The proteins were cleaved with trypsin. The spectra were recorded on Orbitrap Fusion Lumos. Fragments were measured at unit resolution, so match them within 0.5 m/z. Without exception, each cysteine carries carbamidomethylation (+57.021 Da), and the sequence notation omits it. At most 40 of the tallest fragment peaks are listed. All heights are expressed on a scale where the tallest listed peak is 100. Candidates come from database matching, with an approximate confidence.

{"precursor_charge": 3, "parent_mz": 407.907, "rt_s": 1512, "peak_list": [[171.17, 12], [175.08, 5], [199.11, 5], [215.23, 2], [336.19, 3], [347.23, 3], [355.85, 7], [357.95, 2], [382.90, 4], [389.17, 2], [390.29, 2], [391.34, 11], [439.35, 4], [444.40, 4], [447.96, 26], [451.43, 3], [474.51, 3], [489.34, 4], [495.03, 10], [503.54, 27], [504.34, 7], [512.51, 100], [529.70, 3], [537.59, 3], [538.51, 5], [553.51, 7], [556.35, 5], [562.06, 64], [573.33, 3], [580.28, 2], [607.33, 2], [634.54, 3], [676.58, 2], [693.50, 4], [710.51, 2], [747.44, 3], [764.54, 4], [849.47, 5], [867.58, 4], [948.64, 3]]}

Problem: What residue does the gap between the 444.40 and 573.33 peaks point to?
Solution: The spacing of 128.93 matches glutamate (E), whose residue mass is 129.04.

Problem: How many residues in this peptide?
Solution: The peptide is 10 residues long.

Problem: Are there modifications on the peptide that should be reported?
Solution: No, none to report.

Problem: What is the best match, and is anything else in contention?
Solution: VVELAHELRR
Probability: 99%

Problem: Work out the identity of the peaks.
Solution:
a2 171.17
y1 175.08
b2 199.11
y5 2+ 355.85
y6 2+ 391.34
y3 444.40
y7 2+ 447.96
y8-H2O 2+ 503.54
y8 2+ 512.51
y4-NH3 556.35
y9 2+ 562.06
y4 573.33
y5 710.51

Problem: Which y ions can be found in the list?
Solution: y1, y3, y4, y5, y6, y7, y8 and y9.

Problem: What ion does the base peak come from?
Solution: m/z 512.51 is labelled y8 2+, which refers to the last 8 residues (ELAHELRR), charge 2+.